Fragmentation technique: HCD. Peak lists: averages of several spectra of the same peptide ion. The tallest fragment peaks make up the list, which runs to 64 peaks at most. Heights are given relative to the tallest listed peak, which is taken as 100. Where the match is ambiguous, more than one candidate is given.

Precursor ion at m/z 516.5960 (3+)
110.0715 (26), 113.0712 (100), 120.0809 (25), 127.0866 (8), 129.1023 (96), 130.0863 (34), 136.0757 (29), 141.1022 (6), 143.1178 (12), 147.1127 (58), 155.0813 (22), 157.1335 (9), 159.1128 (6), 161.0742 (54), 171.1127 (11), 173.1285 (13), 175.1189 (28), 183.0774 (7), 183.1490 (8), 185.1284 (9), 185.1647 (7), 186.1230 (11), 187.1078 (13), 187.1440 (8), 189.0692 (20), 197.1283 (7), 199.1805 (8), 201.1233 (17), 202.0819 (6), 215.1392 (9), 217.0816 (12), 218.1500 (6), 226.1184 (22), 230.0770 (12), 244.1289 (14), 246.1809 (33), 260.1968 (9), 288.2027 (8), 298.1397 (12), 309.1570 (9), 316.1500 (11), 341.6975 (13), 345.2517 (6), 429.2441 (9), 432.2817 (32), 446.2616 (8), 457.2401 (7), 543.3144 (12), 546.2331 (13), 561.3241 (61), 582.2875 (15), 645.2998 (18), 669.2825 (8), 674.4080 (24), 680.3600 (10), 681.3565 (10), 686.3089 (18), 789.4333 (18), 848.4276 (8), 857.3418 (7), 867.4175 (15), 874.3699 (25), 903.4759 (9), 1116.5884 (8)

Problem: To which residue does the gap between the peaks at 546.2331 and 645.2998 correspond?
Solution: A gap of 99.0667 fits valine (V), residue mass 99.0684.

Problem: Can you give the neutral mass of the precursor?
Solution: It comes to 1546.766 Da, via (m/z − 1.00728) × 3.

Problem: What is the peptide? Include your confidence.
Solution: GMDKGGVNDLESVVK
Match probability: 99%

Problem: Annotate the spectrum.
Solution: [(129.1023, "y_1-H2O"), (130.0863, "y_1-NH3"), (147.1127, "y_1"), (161.0742, "a_2"), (173.1285, "y_3^2"), (189.0692, "b_2"), (246.1809, "y_2"), (298.1397, "internal-ESV-H2O"), (316.1500, "internal-ESV"), (345.2517, "y_3"), (432.2817, "y_4"), (543.3144, "y_5-H2O"), (546.2331, "b_6"), (561.3241, "y_5"), (645.2998, "b_7"), (674.4080, "y_6"), (680.3600, "y_13^2"), (789.4333, "y_7"), (857.3418, "b_9-NH3"), (874.3699, "b_9"), (903.4759, "y_8"), (1116.5884, "y_11")]

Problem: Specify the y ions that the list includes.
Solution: y1, y2, y3, y4, y5, y6, y7, y8, y11 and y13.

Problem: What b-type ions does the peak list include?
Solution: b2, b6, b7 and b9.